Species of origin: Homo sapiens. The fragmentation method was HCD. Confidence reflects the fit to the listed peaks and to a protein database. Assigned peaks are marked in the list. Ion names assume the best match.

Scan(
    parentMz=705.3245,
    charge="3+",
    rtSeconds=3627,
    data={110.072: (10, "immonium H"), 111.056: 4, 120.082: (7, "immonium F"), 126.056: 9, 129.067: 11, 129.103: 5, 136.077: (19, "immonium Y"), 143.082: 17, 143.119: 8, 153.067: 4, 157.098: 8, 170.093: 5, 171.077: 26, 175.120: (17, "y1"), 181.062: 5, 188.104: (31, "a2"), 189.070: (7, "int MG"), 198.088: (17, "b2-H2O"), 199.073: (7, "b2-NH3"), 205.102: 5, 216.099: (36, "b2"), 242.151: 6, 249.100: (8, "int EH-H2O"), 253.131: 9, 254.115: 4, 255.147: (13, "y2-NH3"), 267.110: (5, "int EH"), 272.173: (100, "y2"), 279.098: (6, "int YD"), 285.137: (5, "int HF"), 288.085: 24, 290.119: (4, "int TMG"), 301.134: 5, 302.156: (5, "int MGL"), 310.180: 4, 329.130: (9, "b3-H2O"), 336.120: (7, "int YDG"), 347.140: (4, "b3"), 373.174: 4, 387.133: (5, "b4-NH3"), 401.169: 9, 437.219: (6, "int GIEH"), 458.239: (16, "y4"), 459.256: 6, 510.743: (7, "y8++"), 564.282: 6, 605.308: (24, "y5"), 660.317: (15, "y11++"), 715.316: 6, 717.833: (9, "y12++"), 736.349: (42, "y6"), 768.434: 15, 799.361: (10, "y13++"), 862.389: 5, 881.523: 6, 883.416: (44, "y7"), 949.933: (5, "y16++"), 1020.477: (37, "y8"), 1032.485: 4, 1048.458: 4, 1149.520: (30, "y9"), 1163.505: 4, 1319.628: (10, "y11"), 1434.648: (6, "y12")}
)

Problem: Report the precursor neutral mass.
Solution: That works out to 2112.952 Da: (m/z − 1.00728) × 3.

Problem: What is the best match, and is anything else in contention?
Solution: NTMGLYDGIEHFMFGEPR [99%]

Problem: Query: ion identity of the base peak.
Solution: The annotation at m/z 272.173 is y2, which stands for the last 2 residues (PR), charge 1+.